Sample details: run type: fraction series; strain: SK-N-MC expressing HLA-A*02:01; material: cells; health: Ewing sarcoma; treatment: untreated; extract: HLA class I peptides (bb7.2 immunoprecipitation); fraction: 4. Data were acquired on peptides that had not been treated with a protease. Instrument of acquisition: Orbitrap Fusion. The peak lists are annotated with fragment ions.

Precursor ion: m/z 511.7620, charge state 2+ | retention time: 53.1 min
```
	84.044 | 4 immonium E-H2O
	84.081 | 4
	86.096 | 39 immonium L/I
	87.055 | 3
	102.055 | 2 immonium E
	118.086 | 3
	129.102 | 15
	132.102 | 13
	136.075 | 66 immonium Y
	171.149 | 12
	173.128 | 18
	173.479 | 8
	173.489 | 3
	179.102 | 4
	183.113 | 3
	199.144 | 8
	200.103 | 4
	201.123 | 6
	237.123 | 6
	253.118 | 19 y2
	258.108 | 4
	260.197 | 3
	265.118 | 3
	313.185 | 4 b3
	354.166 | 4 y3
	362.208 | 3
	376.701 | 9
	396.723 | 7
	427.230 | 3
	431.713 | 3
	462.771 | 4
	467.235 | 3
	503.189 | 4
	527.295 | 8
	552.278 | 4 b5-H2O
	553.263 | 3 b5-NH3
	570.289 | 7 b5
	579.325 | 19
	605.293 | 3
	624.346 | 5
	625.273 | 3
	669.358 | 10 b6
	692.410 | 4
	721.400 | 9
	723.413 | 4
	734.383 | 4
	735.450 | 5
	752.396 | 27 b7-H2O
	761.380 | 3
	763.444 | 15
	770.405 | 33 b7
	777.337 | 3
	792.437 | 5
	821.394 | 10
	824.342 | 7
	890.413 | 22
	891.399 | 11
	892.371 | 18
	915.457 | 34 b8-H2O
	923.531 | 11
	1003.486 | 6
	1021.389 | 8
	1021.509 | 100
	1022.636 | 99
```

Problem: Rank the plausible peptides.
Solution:
1. QLAQEVTYA	0.95
Another precursor seems to contribute: VVYGGEGDNL, charge 2, m/z 511.74; its peaks: y1 132.102, b2 199.144, b3 362.208, b6 605.293, b8 777.337, y8 824.342